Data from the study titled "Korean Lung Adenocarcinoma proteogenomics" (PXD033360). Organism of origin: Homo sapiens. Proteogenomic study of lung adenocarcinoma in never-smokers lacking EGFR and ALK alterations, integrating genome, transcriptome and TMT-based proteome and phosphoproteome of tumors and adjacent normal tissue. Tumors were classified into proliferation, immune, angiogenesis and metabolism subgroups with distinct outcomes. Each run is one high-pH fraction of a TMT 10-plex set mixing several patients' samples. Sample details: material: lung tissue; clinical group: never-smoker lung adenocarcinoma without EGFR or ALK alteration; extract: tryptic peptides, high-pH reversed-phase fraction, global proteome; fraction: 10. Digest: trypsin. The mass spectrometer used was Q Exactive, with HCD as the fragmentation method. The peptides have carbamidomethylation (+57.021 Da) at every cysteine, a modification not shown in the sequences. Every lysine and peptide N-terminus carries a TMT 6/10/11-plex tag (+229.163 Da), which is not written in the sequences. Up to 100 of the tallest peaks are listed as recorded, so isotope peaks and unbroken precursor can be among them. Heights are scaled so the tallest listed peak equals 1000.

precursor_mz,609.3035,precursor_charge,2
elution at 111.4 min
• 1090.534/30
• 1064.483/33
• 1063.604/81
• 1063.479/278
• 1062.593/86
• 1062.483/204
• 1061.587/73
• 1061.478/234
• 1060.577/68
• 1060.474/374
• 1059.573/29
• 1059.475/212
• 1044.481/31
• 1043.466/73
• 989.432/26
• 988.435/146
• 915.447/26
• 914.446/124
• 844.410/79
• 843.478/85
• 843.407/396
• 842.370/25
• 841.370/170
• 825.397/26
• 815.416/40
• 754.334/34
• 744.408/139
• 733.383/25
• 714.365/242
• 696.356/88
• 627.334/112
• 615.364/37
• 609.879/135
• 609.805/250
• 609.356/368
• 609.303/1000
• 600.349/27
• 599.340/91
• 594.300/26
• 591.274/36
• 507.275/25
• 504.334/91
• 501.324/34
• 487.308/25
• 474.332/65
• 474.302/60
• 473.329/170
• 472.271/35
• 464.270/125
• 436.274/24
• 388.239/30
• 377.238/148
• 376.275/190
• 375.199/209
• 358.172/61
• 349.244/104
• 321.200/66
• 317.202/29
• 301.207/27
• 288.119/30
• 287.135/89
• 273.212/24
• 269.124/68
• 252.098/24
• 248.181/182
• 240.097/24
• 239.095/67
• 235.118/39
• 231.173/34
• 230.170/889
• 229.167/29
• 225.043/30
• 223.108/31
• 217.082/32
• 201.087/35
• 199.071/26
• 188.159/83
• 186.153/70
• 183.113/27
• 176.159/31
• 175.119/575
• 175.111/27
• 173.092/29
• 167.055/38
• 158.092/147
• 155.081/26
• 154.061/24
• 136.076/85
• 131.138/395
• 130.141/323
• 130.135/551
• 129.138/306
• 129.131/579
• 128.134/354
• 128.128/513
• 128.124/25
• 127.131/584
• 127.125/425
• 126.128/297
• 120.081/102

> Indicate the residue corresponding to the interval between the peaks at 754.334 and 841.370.
With a residue mass of 87.032, serine (S) matches the gap of 87.036.

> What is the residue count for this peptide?
Length: 8 residues.

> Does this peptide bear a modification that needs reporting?
The answer is no.

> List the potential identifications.
FSYSEAER
Chance of being right: 99%

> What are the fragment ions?
imm. F	120.081
tag reporter	126.128
tag reporter	127.125
tag reporter	127.131
tag reporter	128.124
tag reporter	128.128
tag reporter	128.134
tag reporter	129.131
tag reporter	129.138
tag reporter	130.135
tag reporter	130.141
tag reporter	131.138
imm. Y	136.076
y1-NH3	158.092
y1	175.119
whole tag	230.170
whole tag+i	231.173
y2-NH3	287.135
SEA internal	288.119
a1	349.244
y3-NH3	358.172
y3	375.199
b1	377.238
a2	436.274
b2	464.270
y5	591.274
a3	599.340
precursor²⁺	609.303
precursor²⁺+i	609.805
b3	627.334
b4-H2O	696.356
b4	714.365
y6	754.334
a5	815.416
b5-H2O	825.397
y7	841.370
y7+i	842.370
b5	843.407
b5+i	844.410
b6	914.446
b6+i	915.447

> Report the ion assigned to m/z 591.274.
The peak at m/z 591.274 belongs to y5, i.e. the last 5 residues (SEAER), charge 1+.